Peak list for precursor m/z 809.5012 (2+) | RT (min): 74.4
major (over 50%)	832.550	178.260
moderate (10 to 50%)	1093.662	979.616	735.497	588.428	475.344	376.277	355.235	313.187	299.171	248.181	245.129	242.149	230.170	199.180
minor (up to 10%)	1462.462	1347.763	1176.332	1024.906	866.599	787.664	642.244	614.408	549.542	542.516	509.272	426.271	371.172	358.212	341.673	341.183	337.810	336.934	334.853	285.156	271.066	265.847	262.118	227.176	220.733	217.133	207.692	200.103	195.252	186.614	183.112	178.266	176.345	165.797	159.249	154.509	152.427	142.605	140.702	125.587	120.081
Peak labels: y1 +K[TMT6plex] at 376.277, y2 +V at 475.344, y3 +L at 588.428, y4 +F at 735.497, y5 +P at 832.550, y6 +F at 979.616, y7 +N at 1093.662, b2 +IL at 227.176, b3 +Q at 355.235, b4 +A at 426.271, a2 at 199.180, int QA at 200.103, int FP-28 at 217.133, int LQ at 242.149, int FP at 245.129, int NF at 262.118, int AVN at 285.156, int QAV at 299.171, int LQA at 313.187, int PFL at 358.212, F immonium at 120.081, tag ion at 230.170
Ranked matches: {"ILQAVNFPFLVK[TMT6plex]": "99%"}
PTMs: a TMT 6/10/11-plex tag on K12 | Molecular formula: C77[13C]4H129N16[15N]O17 | Theoretical neutral mass: 1616.9857 Da | Neutral mass: 1616.988 Da | Stretches of unproven order: none

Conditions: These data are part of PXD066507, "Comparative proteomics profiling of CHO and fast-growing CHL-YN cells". The sample material stems from Cricetulus griseus. Experimental condition: tmt channels: CHO-K1-IgG cells, CHL-YN-IgG cells, lung tissue (triplicates); fraction: 23. Digestion enzyme: trypsin. Precursors were fragmented using HCD; instrument: Orbitrap Fusion Lumos.